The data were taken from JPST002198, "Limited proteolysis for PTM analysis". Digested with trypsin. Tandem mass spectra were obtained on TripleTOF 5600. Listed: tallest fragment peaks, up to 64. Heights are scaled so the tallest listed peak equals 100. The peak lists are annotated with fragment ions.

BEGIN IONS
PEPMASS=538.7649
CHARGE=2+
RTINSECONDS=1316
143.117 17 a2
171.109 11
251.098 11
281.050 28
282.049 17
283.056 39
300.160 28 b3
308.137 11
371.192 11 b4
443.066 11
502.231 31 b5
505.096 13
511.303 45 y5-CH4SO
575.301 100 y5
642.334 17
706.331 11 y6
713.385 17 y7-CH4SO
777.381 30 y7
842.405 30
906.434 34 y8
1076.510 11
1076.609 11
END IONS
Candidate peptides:
1. AVEAMPGVM(+15.99)R | strong, 85%
Modifications: oxidation on M9; Molecular formula: C44H77N13O14S2; Calculated monoisotopic mass: 1075.5154 Da; Precursor mass error: -0.2 ppm; Order not fixed by the main ion series: A1-V2, P6-R10